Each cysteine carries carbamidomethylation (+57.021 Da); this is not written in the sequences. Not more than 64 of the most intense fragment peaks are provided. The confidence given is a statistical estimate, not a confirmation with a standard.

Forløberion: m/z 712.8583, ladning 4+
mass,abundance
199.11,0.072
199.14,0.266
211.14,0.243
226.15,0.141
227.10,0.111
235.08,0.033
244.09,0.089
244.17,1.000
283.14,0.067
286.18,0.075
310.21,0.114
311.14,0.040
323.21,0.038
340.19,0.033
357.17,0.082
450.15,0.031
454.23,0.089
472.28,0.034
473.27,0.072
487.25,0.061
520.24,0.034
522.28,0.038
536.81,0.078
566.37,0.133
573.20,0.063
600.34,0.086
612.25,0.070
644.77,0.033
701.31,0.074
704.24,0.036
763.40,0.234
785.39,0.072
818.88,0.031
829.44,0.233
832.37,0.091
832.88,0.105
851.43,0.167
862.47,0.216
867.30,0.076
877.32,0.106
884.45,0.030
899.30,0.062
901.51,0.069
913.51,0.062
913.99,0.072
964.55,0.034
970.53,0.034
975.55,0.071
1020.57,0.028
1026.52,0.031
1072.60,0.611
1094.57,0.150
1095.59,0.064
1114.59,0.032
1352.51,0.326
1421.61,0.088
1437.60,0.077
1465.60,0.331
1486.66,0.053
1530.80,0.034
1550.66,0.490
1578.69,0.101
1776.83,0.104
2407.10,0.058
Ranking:
1. VVSM[Oxidation]DENFHPLNELIPLVYIQDPK with a sodium ion in place of a proton (+21.982 Da) (unlocalised) (confidence 65%)
2. VVSMDENFHP[Oxidation]LNELIPLVYIQDPK with a sodium ion in place of a proton (+21.982 Da); the site is not settled (confidence 20%)
The fragments leave the site open.
From protein: Alpha-2-macroglobulin (A2M, P01023)
Protein's organism: Homo sapiens
Precursor neutral mass: 2847.404 Da
Marked peaks for the first candidate: b2 199.14, int. PL 211.14, y2-H2O 226.15, int. SM[Oxidation] 235.08, int. EN 244.09, y2 244.17, b3 286.18, int. PLV 310.21, int. LNE 357.17, int. PLNE 454.23, int. PLVY 473.27, y4 487.25, int. YIQD 520.24, y9++ 536.81, y5 600.34, y6 763.40, b14++ 832.37, y7 862.47, y8 975.55, y9 1072.60, b12 1421.61, b13-CH4SO 1486.66, b13 1550.66, b15 1776.83

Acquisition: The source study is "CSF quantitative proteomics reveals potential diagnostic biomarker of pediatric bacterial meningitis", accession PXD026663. Sample organism: Homo sapiens. Label-free proteomics of cerebrospinal fluid from children with bacterial meningitis, viral meningitis and non-infected hospital controls. The aim is to find proteins that distinguish bacterial meningitis from the other groups as diagnostic biomarkers. Recorded for this sample: material: cerebrospinal fluid. Protein digestion was performed with trypsin. Which instrument? Q Exactive. The peak lists were processed by MaxQuant, which moves fragments of known charge to their 1+ m/z.